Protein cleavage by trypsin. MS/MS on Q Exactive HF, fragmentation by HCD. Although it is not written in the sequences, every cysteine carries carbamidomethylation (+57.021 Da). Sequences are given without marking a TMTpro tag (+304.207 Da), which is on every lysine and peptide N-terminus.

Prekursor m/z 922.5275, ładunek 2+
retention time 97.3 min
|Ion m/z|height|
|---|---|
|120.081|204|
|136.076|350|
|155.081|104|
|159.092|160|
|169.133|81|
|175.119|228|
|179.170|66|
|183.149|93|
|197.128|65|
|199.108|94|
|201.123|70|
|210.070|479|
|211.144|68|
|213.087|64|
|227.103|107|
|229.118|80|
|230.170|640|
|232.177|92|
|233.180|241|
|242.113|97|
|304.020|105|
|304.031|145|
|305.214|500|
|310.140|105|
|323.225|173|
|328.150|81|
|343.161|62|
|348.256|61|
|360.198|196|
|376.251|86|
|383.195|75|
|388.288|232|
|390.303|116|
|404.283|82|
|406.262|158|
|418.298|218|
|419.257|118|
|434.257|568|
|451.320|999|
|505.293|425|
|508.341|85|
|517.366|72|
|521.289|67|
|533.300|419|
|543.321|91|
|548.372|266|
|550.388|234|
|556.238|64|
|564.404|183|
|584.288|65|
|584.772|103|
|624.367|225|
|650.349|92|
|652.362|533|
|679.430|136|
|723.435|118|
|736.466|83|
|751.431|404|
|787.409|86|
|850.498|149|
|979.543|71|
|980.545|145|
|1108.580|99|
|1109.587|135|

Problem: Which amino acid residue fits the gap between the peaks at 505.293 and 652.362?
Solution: The match is phenylalanine (F): gap 147.069, residue mass 147.068.

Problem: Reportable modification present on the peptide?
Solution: No.

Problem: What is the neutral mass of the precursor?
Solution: Neutral mass = 2 × (m/z − 1.00728) = 1843.040 Da.

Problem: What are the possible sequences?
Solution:
1. EAFVVEEWVK	confident

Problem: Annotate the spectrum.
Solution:
451.320 → y1+
550.388 → y2+
736.466 → y3+
434.257 → b1+
505.293 → b2+
652.362 → b3+
751.431 → b4+
850.498 → b5+
979.543 → b6+
1108.580 → b7+
406.262 → a1+
624.367 → a3+
723.435 → a4+
120.081 → imm(F)
159.092 → imm(W)
305.214 → cleaved tag
1109.587 → b7+ 13C

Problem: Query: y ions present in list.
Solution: y1, y2 and y3.

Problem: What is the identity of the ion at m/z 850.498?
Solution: That's b5+ at m/z 850.498, in other words the first 5 residues (EAFVV), charge 1+.